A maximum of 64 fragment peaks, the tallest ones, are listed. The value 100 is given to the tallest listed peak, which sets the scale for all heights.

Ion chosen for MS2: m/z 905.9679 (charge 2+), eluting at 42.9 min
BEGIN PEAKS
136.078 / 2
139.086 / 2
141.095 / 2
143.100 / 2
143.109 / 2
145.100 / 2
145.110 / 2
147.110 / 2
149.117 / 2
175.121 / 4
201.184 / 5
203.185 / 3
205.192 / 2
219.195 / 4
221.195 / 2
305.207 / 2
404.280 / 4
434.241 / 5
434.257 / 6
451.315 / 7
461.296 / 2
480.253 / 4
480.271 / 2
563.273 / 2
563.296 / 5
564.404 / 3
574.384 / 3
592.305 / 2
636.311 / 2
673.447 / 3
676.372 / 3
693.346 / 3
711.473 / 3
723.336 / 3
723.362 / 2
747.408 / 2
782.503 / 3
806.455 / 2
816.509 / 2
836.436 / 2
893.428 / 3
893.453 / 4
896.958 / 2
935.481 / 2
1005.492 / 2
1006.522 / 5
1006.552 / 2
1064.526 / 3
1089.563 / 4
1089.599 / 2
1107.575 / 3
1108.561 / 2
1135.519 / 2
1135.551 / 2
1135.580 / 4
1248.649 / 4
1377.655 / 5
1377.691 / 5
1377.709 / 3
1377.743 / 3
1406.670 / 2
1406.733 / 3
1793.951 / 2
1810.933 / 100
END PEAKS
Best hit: (+304.21)-EELAEELTSSVSGR (almost certain)
Modifications: an iTRAQ 8-plex tag on the N-terminus; Precursor mass error: -2.8 ppm; Share of listed intensity explained: 51%; Backbone bonds with an ion: 9 of 13; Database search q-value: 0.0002; Protein match: Myosin heavy chain 11 (MYH11, A0ABI7XLU1); Position in protein: 1718-1731; Species: Felis catus; Observed mass: 1809.921 Da; Order taken from the database: S9-G13
Peak assignments: 175.121 y1; 434.257 b1; 563.296 b2; 592.305 y6; 676.372 b3; 693.346 y7; 747.408 b4; 896.958 precursor-H2O++; 935.481 y9; 1005.492 b6; 1064.526 y10; 1135.551 y11; 1248.649 y12; 1377.691 y13; 1810.933 precursor

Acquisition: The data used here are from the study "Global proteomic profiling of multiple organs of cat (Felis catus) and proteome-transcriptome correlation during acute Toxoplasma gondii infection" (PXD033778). The origin of the sample is Felis catus. Conditions of this sample: time: 7 days post-infection. The enzyme used for digestion was trypsin. The measurements were made on TripleTOF 5600.